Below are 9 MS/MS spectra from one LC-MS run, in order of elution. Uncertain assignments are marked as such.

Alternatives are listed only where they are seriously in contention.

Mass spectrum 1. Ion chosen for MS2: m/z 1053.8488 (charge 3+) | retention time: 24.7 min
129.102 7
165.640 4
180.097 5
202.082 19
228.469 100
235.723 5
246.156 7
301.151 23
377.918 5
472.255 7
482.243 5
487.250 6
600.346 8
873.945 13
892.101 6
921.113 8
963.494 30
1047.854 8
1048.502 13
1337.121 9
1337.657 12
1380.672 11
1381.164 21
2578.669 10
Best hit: SNVVSPTKNEDNGAPENSVEKPHEKPEAR (90%)
Identified fragments: 202.082 b(2); 246.156 y(2); 301.151 b(3); 472.255 y(4); 487.250 b(5); 600.346 y(5); 873.945 y(15)++; 963.494 y(8); 1047.854 precursor-H2O+++; 1380.672 y(25)++; 1381.164 y(25)++ isotope

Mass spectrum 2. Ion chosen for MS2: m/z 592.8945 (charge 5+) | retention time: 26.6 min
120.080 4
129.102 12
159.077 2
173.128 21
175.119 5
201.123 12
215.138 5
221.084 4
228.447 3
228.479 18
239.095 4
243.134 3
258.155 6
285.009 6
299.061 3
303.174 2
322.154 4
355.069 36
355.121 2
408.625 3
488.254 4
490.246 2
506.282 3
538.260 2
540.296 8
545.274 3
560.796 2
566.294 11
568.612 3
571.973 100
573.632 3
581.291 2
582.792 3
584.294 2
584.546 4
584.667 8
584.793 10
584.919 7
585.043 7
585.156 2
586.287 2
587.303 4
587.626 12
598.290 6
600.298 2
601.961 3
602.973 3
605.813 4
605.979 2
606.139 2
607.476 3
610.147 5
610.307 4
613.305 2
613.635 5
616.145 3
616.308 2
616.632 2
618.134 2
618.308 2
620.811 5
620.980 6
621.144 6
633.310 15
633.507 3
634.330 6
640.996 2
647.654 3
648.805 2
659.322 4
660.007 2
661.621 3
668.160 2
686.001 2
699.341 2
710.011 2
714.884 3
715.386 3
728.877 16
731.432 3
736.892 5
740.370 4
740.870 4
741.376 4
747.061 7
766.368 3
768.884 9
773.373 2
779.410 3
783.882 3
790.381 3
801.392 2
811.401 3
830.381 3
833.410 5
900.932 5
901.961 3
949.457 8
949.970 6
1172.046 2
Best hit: SIVTSSGTTASAPPHSPGQAGGHASDTRPTK (60%) / something unlisted (40%)
Identified fragments: 129.102 y(1)-H2O; 173.128 a(2); 201.123 b(2); 568.612 y(17)+++; 633.310 y(19)+++; 686.001 y(21)+++; 740.370 y(15)++; 740.870 y(15)++ isotope; 741.376 b(16)++; 783.882 y(16)++; 900.932 y(18)++; 949.457 y(19)++

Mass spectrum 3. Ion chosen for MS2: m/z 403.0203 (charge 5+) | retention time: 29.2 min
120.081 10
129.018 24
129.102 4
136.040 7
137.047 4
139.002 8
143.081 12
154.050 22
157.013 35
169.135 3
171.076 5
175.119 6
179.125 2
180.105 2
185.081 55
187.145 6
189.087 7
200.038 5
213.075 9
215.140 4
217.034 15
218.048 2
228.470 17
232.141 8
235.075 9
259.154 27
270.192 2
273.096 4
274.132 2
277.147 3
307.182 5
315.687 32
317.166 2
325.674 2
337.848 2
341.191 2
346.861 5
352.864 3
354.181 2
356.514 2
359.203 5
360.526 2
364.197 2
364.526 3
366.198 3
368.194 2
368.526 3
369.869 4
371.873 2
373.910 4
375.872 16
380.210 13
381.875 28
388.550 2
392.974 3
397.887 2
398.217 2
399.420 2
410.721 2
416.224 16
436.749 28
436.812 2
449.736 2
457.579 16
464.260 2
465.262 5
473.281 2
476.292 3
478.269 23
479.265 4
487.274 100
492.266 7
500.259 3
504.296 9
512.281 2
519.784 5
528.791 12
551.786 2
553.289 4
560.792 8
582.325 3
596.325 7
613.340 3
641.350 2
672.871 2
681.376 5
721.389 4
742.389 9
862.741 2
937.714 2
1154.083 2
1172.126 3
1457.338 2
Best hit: RLFSHPREPALGPHGPSR (99%)
Identified fragments: 120.081 imm. F; 175.119 y(1); 180.105 y(3)++; 270.192 b(2); 277.147 y(5)++; 325.674 y(6)++; 341.191 y(3)-H2O; 354.181 y(7)++; 359.203 y(3); 397.887 b(10)+++; 398.217 y(4)-H2O; 399.420 precursor-H2O^5; 410.721 y(8)++; 416.224 y(4); 457.579 y(13)+++; 487.274 b(4)-NH3; 504.296 b(4); 512.281 b(8)++; 553.289 y(5); 596.325 b(10)++; 641.350 b(5); 672.871 b(12)-NH3++; 681.376 b(12)++; 721.389 b(6)-NH3

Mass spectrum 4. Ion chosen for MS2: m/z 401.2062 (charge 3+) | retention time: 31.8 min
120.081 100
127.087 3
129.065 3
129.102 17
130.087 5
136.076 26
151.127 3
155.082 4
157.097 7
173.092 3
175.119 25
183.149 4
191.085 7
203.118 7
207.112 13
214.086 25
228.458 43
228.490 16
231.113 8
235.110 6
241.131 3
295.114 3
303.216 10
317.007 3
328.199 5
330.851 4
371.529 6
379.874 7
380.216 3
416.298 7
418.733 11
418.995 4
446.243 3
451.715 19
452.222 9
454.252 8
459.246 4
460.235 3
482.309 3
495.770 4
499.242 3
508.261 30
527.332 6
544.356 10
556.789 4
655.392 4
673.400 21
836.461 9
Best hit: FM(ox)AYEQIKR (99%)
Identified fragments: 120.081 imm. F; 136.076 imm. Y; 175.119 y(1); 207.112 int(AY-CO); 231.113 b(2)-CH4SO; 235.110 int(AY); 295.114 b(2); 303.216 y(2); 328.199 y(5)-H2O++; 379.874 precursor-CH4SO+++; 416.298 y(3); 418.733 y(6)++; 454.252 y(7)++; 527.332 y(4)-NH3; 544.356 y(4); 655.392 y(5)-H2O; 673.400 y(5); 836.461 y(6)

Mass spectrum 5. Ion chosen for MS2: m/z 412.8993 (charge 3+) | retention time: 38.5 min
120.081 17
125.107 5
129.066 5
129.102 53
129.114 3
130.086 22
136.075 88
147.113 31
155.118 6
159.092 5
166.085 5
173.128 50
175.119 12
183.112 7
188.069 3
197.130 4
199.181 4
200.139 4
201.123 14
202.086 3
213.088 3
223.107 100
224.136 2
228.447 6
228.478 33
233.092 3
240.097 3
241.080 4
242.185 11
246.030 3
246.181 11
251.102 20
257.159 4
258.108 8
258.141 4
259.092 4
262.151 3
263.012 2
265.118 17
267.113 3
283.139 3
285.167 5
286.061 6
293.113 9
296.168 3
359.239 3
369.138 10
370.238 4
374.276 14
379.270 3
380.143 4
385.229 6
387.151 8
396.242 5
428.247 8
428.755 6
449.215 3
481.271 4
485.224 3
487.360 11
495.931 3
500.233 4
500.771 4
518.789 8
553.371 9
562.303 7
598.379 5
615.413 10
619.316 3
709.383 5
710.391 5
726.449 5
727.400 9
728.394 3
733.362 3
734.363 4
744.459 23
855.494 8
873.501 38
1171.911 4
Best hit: LSYEEQLKVK (99%)
Identified fragments: 129.102 y(1)-H2O; 130.086 y(1)-NH3; 136.075 imm. Y; 147.113 y(1); 173.128 a(2); 183.112 b(2)-H2O; 201.123 b(2); 223.107 int(SY-CO); 233.092 int(SY-H2O); 240.097 int(EQ-H2O); 241.080 int(EE-H2O); 242.185 int(LK); 246.181 y(2); 251.102 int(SY); 258.108 int(EQ); 259.092 int(EE); 265.118 int(YE-CO); 293.113 int(YE); 369.138 int(EEQ-H2O); 374.276 y(3); 380.143 int(SYE); 387.151 int(EEQ); 428.247 y(7)-H2O++; 487.360 y(4); 500.233 int(EEQL); 518.789 y(8)++; 562.303 y(9)++; 615.413 y(5); 726.449 y(6)-H2O; 744.459 y(6); 855.494 y(7)-H2O; 873.501 y(7)

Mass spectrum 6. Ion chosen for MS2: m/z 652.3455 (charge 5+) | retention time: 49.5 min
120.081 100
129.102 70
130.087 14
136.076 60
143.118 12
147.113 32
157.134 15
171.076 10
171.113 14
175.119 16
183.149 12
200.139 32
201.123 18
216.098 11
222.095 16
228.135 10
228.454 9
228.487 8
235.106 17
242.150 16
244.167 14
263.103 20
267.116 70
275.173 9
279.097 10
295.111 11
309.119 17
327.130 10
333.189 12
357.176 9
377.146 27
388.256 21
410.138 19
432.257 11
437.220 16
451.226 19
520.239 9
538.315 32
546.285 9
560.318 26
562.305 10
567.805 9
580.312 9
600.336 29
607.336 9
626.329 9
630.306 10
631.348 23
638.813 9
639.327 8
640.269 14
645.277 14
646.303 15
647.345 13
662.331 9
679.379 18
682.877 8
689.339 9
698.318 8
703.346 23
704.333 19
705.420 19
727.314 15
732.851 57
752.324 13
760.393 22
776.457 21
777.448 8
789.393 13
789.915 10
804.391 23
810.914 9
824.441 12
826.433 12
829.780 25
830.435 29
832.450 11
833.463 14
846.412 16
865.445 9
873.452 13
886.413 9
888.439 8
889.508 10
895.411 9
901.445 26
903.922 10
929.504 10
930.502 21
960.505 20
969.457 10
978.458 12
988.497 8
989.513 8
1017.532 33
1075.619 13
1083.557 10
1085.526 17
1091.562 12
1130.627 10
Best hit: QSQEGAGLPSHHGRPAGLLPHLSGLEAGAVSAR (90%)
Identified fragments: 175.119 y(1); 216.098 b(2); 327.130 b(3)-NH3; 333.189 y(3); 432.257 y(4); 560.318 y(6); 631.348 y(7); 640.269 b(7)-H2O; 682.877 y(14)++; 760.393 y(8); 829.780 y(25)+++; 930.502 y(10); 1017.532 y(11); 1130.627 y(12)

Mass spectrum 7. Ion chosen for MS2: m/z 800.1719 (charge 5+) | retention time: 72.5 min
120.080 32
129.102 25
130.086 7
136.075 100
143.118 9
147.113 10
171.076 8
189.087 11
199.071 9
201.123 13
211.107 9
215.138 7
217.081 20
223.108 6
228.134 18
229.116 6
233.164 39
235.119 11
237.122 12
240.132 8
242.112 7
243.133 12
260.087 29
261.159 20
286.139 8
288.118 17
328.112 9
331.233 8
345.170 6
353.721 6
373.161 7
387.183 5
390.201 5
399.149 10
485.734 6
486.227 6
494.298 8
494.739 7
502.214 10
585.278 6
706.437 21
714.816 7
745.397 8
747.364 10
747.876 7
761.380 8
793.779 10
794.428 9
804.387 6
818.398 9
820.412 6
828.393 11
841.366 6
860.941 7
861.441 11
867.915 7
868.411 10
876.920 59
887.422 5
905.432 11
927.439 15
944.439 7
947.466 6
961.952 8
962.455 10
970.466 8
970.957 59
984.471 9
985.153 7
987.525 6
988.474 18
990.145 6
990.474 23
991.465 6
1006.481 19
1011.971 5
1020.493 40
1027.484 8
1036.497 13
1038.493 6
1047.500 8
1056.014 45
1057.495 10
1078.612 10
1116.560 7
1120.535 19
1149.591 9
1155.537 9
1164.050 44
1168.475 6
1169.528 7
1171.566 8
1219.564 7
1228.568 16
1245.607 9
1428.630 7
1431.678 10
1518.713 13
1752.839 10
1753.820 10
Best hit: IFEKDQGSTYSGDLESEAVSTPHSWEEELNHYALK (99%)
Identified fragments: 120.080 imm. F; 129.102 y(1)-H2O; 130.086 y(1)-NH3; 136.075 imm. Y; 147.113 y(1); 171.076 int(ST-H2O); 189.087 int(ST); 199.071 int(ES-H2O); 201.123 int(DL-CO); 215.138 int(LE-CO); 217.081 int(ES); 228.134 int(LN); 229.116 int(DL); 233.164 a(2); 235.119 int(PH); 243.133 int(LE); 260.087 int(SGD); 261.159 b(2); 286.139 int(GDL); 288.118 int(SEA); 331.233 y(3); 390.201 b(3); 494.298 y(4); 494.739 b(9)-H2O++; 585.278 b(10)++; 714.816 b(13)++; 745.397 y(6); 747.364 y(19)+++; 761.380 b(6); 818.398 b(7); 828.393 y(13)++; 867.915 y(14)-H2O++; 868.411 y(14)-NH3++; 876.920 y(14)++; 887.422 b(8)-H2O; 905.432 b(8); 927.439 y(15)++; 961.952 y(16)-H2O++; 962.455 y(16)-NH3++; 970.957 y(16)++; 987.525 y(8); 988.474 b(9)-H2O; 1006.481 b(9); 1011.971 y(17)-NH3++; 1020.493 y(17)++; 1047.500 y(18)-NH3++; 1056.014 y(18)++; 1116.560 y(9); 1120.535 y(19)++; 1155.537 y(20)-NH3++; 1164.050 y(20)++; 1219.564 y(21)-H2O++; 1228.568 y(21)++; 1245.607 y(10); 1428.630 b(13); 1431.678 y(11); 1518.713 y(12); 1752.839 y(14)

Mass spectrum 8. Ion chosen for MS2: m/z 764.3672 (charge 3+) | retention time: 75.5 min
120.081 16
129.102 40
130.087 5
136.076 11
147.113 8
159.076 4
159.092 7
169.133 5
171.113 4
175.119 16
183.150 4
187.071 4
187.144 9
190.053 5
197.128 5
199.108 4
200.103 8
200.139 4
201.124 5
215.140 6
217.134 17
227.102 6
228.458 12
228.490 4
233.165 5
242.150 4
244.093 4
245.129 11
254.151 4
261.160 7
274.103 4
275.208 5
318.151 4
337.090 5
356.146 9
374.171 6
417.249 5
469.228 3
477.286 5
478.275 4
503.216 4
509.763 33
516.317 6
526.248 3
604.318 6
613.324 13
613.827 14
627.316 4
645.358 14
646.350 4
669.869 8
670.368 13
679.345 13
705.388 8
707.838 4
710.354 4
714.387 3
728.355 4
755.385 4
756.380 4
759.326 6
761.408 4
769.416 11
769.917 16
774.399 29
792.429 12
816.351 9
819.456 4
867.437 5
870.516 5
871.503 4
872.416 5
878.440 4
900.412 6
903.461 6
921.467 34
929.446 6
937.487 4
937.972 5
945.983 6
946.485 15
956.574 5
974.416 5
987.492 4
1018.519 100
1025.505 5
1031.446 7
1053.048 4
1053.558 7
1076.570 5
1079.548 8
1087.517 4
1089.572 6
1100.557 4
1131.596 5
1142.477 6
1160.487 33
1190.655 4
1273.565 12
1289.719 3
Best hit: ADGTGPTKGDMEIPFEEVLER (99%)
Identified fragments: 120.081 imm. F; 159.076 a(2); 175.119 y(1); 187.071 b(2); 244.093 b(3); 274.103 int(DGT); 374.171 int(PFE); 417.249 y(3); 503.216 int(PFEE); 509.763 y(8)++; 516.317 y(4); 645.358 y(5); 710.354 b(8)-H2O; 728.355 b(8); 756.380 y(6)-H2O; 774.399 y(6); 872.416 a(10); 900.412 b(10); 903.461 y(7)-H2O; 921.467 y(7); 1018.519 y(8); 1031.446 b(11); 1131.596 y(9); 1142.477 b(12)-H2O; 1160.487 b(12); 1273.565 b(13)

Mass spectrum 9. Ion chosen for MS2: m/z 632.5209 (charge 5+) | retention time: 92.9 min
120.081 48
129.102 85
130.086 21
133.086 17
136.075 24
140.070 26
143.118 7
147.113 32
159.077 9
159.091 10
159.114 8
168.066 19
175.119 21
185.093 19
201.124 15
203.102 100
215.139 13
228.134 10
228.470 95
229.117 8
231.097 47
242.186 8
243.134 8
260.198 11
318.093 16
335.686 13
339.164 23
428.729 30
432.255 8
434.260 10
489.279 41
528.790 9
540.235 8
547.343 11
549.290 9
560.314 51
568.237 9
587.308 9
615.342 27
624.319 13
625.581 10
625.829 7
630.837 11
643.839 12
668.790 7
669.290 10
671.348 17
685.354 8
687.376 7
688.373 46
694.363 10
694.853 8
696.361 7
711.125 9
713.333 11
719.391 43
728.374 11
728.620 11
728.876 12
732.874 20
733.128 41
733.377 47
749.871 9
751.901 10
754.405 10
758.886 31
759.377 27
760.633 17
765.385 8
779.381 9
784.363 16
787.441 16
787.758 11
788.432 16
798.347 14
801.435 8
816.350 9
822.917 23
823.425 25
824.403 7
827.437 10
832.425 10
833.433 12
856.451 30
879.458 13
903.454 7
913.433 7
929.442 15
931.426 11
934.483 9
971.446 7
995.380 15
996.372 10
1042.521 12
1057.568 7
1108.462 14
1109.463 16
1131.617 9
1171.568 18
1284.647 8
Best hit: TESDDLHTFLLEIKETTESLHGDISSLK (99%)
Identified fragments: 120.081 imm. F; 129.102 y(1)-H2O; 130.086 y(1)-NH3; 147.113 y(1); 203.102 a(2); 231.097 b(2); 242.186 y(2)-H2O; 260.198 y(2); 318.093 int(SDD); 428.729 y(8)++; 434.260 y(4); 528.790 y(10)++; 547.343 y(5); 643.839 y(12)++; 685.354 y(13)-H2O++; 694.363 y(13)++; 719.391 y(7); 749.871 y(14)-H2O++; 758.886 y(14)++; 787.758 y(21)+++; 822.917 y(15)++; 823.425 y(15)++ isotope; 833.433 y(22)+++; 856.451 y(8); 879.458 y(16)++

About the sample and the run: The sample was obtained from Homo sapiens. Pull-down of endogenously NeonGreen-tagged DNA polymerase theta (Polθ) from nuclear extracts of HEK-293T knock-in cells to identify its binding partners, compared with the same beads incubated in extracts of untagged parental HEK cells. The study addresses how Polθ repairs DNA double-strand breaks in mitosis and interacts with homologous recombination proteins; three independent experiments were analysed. Sample conditions: strain: HEK-293T; material: nuclear extract; extract: mNeonGreen-Trap immunoprecipitation. The protease used was trypsin. Spectra from Orbitrap Exploris 480, fragmentation method HCD.